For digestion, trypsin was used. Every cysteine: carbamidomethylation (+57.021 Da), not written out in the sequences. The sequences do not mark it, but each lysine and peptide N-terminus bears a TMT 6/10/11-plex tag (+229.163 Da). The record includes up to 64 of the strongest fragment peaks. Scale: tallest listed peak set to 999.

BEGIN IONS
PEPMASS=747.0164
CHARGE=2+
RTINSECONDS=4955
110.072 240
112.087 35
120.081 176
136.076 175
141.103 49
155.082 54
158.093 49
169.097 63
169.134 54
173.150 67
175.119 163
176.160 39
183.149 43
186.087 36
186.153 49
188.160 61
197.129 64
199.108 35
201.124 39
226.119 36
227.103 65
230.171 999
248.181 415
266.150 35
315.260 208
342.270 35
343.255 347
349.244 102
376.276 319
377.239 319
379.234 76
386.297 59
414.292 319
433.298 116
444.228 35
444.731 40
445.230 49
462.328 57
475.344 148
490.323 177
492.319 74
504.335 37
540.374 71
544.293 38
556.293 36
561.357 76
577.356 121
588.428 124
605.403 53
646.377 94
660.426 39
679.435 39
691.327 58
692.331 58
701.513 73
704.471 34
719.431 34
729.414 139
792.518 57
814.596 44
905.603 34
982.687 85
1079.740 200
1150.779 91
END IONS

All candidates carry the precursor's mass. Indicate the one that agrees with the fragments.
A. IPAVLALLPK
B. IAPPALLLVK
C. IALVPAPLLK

Answer B: IAPPALLLVK.

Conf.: 99%
Peak assignments: 230.171 -> whole tag; 343.255 -> b1; 376.276 -> y1; 414.292 -> b2; 315.260 -> a1; 1079.740 -> y8; 475.344 -> y2; 588.428 -> y3; 1150.779 -> y9; 982.687 -> y7; 379.234 -> int. PPAL; 492.319 -> int. PPALL; 701.513 -> y4; 540.374 -> y8(2+); 386.297 -> a2; 792.518 -> b6; 605.403 -> int. PPALLL; 814.596 -> y5; 679.435 -> b5; 266.150 -> int. APP; 905.603 -> b7